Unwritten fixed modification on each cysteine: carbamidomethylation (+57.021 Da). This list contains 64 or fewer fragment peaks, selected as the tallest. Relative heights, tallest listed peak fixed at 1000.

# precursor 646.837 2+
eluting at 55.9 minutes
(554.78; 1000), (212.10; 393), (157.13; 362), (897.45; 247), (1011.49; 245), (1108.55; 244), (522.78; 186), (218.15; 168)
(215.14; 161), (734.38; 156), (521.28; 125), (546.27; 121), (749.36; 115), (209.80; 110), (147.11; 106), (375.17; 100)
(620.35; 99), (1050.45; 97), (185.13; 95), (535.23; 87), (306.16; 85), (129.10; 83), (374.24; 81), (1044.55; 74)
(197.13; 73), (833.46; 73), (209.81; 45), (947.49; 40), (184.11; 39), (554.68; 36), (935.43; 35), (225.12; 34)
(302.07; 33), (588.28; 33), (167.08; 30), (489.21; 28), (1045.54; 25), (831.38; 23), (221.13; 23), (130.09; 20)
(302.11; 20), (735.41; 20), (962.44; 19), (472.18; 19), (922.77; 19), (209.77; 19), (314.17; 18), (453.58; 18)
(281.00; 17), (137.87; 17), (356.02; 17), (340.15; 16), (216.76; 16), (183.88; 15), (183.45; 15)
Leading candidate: AIPNYNVM(+15.99)GVAK
ID confidence: near certain, 99%
PTMs: oxidation on M8; Theoretical neutral mass: 1291.6595 Da; Matched intensity: 75%; Bond coverage: 9 of 11; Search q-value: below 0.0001; Neutral mass: 1291.659 Da; Residues whose order the peaks leave open: A1-I2, G9-V10
Fragment ions: 554.78 is y10 2+ | 212.10 is int(PN) | 157.13 is a2 | 897.45 is y8 | 1011.49 is y9 | 1108.55 is y10 | 522.78 is y10-CH4SO 2+ | 218.15 is y2 | 734.38 is y7 | 521.28 is y5 | 546.27 is y10-NH3 2+ | 147.11 is y1 | 375.17 is int(PNY) | 620.35 is y6 | 185.13 is b2 | 129.10 is y1-H2O | 374.24 is y4 | 1044.55 is y10-CH4SO | 947.49 is y9-CH4SO | 184.11 is int(PN-CO) | 588.28 is int(PNYNV) | 489.21 is int(PNYN) | 130.09 is y1-NH3

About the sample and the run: Sample details: organism: Liquorilactobacillus hordei; strain: TMW 1.1822; material: whole culture cells; treatment: none (single culture); time: 10 hour; medium: water kefir medium. The digestion used trypsin. Fragmentation: HCD; instrument: Q Exactive HF.